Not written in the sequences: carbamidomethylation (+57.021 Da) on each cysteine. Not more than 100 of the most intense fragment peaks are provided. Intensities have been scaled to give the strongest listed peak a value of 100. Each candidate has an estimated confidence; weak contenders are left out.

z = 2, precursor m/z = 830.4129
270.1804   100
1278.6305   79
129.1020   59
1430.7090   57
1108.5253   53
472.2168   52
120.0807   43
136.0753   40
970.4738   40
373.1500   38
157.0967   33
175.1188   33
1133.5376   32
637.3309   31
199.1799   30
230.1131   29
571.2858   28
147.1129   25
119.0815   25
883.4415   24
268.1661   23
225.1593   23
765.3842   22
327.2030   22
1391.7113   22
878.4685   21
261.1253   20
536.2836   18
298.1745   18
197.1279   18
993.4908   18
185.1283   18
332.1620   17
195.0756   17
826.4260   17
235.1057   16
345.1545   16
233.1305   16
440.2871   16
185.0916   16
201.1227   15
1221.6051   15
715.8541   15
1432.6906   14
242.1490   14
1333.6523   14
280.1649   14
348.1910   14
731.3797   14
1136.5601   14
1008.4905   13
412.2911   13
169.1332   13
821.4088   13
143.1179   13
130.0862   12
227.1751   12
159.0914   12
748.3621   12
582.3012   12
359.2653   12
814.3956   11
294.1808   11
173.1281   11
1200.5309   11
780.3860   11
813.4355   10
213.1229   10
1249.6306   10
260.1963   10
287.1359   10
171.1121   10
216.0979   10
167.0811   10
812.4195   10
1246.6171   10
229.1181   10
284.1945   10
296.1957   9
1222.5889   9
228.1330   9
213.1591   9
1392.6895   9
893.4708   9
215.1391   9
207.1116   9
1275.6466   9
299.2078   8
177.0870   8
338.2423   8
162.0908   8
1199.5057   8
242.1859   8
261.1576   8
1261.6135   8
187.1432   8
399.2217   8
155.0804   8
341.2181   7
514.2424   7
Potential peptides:
1. TQPSLYSGPFPFYR [0.99]
Modified residues: none; Calculated mass: 1658.8093 Da; Error: +1.2 ppm; Intensity explained: 22%; Protein: Decapping and exoribonuclease protein (Dxo, O70348); Residues: 31-44; Protein's organism: Mus musculus; Observed mass: 1658.811 Da; Residues the ladder does not order: T1-Q2, P9-F10, P11-Y13
Peaks accounted for:
  120.0807 imm(F)
  136.0753 imm(Y)
  175.1188 y(1)
  230.1131 b(2)
  280.1649 internal PSL-H2O
  298.1745 internal PSL
  582.3012 y(4)
  715.8541 y(12)++
  821.4088 prec-H2O++
  826.4260 y(6)
  883.4415 y(7)
  970.4738 y(8)
  1133.5376 y(9)
  1246.6171 y(10)
  1333.6523 y(11)
  1430.7090 y(12)

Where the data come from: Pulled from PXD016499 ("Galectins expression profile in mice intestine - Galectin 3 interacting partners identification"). The sample was obtained from Mus musculus. Recorded for this sample: strain: C57BL/6; material: jejunum enterocytes. Cleavage enzyme: trypsin. Which fragmentation method? HCD.